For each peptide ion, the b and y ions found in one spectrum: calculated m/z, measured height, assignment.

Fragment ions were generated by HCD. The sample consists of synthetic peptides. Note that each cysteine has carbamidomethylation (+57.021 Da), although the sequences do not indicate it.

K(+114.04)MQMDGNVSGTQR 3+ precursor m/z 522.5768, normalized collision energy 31
175.119 5 y1
274.643 2 y5^2
303.178 2 y2
324.177 2 y6^2
374.186 6 b2
404.225 5 y3
460.192 2 b7^2
461.247 42 y4
502.244 11 b3
509.726 4 b8^2
548.279 100 y5
633.285 6 b4
647.347 12 y6
748.312 6 b5
761.390 2 y7
805.333 7 b6
818.411 2 y8
919.376 26 b7
933.438 1 y9
1018.444 1 b8

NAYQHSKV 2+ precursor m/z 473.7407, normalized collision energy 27
118.086 19 y1
186.087 64 b2
246.181 18 y2
349.151 19 b3
381.201 34 y6^2
416.719 21 y7^2
470.272 30 y4
598.331 25 y5
614.268 13 b5
701.300 11 b6
761.394 100 y6
832.431 21 y7

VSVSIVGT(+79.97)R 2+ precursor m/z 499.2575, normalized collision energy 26
175.119 8 y1
187.108 47 b2
286.176 5 b3
313.157 3 y5^2
373.208 12 b4
406.207 11 y7^2
413.154 15 y3
486.292 5 b5
512.223 46 y4
625.307 29 y5
712.339 100 y6
811.407 40 y7
898.439 37 y8

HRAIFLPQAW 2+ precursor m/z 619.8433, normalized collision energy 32
205.097 22 y1
276.134 16 y2
294.167 4 b2
313.182 5 b5^2
365.204 2 b3
369.724 21 b6^2
404.193 2 y3
418.250 15 b7^2
478.288 6 b4
482.280 19 b8^2
501.246 18 y4
517.798 7 b9^2
614.330 2 y5
625.357 24 b5
738.441 100 b6
835.494 2 b7
963.552 23 b8
1034.589 11 b9

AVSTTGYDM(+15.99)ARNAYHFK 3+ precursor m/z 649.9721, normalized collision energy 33
147.113 22 y1
171.113 67 b2
258.145 13 b3
294.181 43 y2
431.240 30 y3
577.282 11 y9^2
594.303 8 y4
634.796 15 y10^2
716.327 14 y11^2
744.838 59 y12^2
759.338 3 b14^2
779.383 4 y6
795.352 46 b8
845.886 22 y14^2
889.402 100 y15^2
1006.522 3 y8
1268.584 3 y10
1283.568 17 b12

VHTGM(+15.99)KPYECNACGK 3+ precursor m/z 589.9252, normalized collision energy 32
147.113 6 y1
204.134 15 y2
237.135 100 b2
338.182 9 b3
355.141 1 y6^2
364.165 13 y3
384.197 1 b7^2
435.202 7 y4
465.729 1 b8^2
542.239 3 b5
549.245 6 y5
549.721 16 y9^2
610.265 1 b10^2
613.768 10 y10^2
670.334 3 b6
687.286 3 y11^2
702.805 2 b12^2
709.276 15 y6
715.797 14 y12^2
766.321 59 y13^2
834.850 3 y14^2
838.318 14 y7
1001.382 9 y8
1098.434 47 y9
1226.529 3 y10